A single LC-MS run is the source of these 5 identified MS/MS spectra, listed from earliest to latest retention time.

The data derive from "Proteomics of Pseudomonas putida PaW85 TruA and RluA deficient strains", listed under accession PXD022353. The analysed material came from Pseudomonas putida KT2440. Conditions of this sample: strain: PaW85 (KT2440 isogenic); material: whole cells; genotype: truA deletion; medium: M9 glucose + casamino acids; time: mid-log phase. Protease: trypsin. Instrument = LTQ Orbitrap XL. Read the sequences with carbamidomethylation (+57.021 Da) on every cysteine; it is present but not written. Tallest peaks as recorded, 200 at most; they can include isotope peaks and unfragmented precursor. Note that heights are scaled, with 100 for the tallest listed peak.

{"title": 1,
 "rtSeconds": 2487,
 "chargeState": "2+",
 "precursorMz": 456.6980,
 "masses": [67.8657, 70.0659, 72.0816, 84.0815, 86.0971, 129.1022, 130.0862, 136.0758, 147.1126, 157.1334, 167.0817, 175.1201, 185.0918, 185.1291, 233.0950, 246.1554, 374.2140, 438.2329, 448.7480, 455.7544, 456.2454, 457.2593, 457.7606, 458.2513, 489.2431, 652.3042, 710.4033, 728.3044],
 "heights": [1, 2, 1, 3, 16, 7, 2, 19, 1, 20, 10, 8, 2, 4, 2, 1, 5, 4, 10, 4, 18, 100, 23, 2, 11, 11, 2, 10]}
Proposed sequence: EMYDQAR, confident
Matched intensity: 19%
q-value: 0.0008
Assigned peaks: 136.0758 immonium Y, 175.1201 y1, 233.0950 a2, 246.1554 y2, 374.2140 y3, 489.2431 y4, 652.3042 y5

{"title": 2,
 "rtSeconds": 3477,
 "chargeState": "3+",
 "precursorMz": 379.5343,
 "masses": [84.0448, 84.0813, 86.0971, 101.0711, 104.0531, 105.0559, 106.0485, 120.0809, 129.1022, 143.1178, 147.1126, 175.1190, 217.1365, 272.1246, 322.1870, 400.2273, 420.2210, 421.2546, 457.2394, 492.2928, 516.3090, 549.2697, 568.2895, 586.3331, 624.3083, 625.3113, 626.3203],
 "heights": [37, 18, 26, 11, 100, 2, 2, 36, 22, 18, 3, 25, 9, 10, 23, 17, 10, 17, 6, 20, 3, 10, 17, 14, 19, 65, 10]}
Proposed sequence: KEMQQAVFR, confident
Matched intensity: 53%
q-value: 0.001
Assigned peaks: 84.0448 immonium E-H2O, 84.0813 immonium K-NH3, 101.0711 immonium Q, 104.0531 immonium M, 105.0559 immonium M 13C, 120.0809 immonium F, 175.1190 y1, 322.1870 y2, 421.2546 y3, 492.2928 y4

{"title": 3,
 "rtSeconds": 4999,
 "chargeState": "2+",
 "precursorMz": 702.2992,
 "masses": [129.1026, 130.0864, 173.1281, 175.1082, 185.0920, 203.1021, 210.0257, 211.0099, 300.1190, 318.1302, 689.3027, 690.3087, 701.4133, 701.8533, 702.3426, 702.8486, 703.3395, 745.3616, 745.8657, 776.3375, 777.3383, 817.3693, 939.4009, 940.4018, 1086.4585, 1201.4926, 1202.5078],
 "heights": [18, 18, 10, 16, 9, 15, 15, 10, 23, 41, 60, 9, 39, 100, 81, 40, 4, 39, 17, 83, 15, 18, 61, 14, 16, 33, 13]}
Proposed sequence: TTDFYSPQCER, confident
Matched intensity: 48%
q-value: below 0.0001
Assigned peaks: 175.1082 a2, 185.0920 b2-H2O, 203.1021 b2, 300.1190 b3-H2O, 318.1302 b3, 689.3027 y5, 690.3087 y5 13C, 776.3375 y6, 777.3383 y6 13C, 939.4009 y7, 940.4018 y7 13C, 1086.4585 y8, 1201.4926 y9

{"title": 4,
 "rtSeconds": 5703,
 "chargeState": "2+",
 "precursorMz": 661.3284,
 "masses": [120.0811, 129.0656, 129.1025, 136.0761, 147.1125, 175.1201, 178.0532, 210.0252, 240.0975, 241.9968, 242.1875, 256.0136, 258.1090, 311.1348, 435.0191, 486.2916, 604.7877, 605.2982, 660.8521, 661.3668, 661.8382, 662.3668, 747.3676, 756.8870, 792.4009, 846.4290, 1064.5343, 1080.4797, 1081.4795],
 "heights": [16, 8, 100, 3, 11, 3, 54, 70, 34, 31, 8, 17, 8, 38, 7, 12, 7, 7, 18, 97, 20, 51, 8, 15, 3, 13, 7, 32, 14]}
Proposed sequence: EQAFVM(ox)NPEIK, confident
Matched intensity: 36%
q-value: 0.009
Assigned peaks: 120.0811 immonium F, 129.1025 y1-H2O, 147.1125 y1, 240.0975 b2-H2O, 242.1875 y2-H2O, 258.1090 b2, 311.1348 b3-H2O, 486.2916 y4, 747.3676 y6, 846.4290 y7, 1064.5343 y9

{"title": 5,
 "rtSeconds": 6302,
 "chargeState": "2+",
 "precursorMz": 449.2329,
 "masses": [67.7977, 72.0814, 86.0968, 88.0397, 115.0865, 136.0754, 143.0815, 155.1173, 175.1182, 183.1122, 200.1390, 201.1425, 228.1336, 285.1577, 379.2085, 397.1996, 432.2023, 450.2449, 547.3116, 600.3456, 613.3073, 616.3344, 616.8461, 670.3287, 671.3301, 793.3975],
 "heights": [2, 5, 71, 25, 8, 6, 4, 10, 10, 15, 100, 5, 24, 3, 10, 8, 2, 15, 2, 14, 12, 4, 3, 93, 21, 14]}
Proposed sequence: NLGYAGFR, confident
Matched intensity: 73%
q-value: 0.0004
Assigned peaks: 86.0968 immonium L/I, 136.0754 immonium Y, 175.1182 y1, 200.1390 a2, 201.1425 a2 13C, 228.1336 b2, 285.1577 b3, 379.2085 y3, 613.3073 y5, 670.3287 y6, 671.3301 y6 13C